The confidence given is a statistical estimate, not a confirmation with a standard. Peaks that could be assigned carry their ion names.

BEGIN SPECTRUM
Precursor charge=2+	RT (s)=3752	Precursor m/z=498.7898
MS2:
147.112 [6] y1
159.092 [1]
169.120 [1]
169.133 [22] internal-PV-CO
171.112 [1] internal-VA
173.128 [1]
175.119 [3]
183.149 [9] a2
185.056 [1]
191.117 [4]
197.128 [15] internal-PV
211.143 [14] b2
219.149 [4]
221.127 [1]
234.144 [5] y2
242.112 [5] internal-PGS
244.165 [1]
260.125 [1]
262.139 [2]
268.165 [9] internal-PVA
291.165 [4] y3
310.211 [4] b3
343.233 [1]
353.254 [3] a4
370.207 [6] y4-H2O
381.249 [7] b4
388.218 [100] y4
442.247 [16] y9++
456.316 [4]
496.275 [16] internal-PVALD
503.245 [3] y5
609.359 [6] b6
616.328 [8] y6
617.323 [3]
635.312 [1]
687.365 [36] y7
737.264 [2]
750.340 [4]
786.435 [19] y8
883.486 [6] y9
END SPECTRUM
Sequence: LPVALDPGSK
Assignment confidence: high
Chemical formula: C45H77N11O14
Share of listed intensity explained: 90%
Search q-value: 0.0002
From protein: Dolichyl-diphosphooligosaccharide--protein glycosyltransferase subunit 1 (Rpn1, P07153)
Position in protein: 115-124
Species: Rattus norvegicus
Order not shown by the fragments: none

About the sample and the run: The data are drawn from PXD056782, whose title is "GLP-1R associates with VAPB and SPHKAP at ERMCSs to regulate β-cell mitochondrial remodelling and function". Species sampled: Rattus norvegicus. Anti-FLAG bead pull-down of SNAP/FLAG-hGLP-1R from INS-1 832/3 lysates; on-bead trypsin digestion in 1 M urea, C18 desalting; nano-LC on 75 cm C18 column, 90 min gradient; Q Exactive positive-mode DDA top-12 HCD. enzyme=trypsin. For these measurements the instrument was Q Exactive and fragmentation was done by HCD.